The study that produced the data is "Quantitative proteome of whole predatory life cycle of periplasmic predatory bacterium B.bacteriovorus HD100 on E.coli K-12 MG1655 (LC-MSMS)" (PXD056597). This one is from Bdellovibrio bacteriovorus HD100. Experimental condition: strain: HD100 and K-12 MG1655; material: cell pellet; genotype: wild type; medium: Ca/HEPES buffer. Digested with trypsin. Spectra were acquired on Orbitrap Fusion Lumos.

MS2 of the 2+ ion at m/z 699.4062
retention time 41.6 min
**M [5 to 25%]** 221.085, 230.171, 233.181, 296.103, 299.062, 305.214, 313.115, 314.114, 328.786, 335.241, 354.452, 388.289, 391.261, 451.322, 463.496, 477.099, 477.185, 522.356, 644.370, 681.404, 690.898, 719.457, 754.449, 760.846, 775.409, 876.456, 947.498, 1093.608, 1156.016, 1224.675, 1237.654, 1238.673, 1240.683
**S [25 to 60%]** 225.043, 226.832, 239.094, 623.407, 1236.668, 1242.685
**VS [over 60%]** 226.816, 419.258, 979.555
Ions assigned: 451.322 y1 +K[TMTpro] | 522.356 y2 +A | 623.407 y3 +T | 754.449 y4 +M | 979.555 y6 +PQ | 419.258 b1 +[TMTpro]-N | 644.370 b3 +PQ | 775.409 b4 +M | 876.456 b5 +T | 947.498 b6 +A | 391.261 a1 | 690.898 precursor-NH3(2+) | 305.214 cleaved tag
Assignment: [TMTpro]-NPQMTAK[TMTpro] (high)
Mods: a TMTpro tag on the N-terminus and a TMTpro tag on K7
Elemental formula: C48[13C]14H106N12[15N]4O17S
Matched intensity: 38%
Backbone bonds with an ion: 5 of 6
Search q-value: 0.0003
Protein match: UspA domain-containing protein (Bd3819, Q6MGV2)
Location: 66-72
Organism: Bdellovibrio bacteriovorus
Measured neutral mass: 1396.798 Da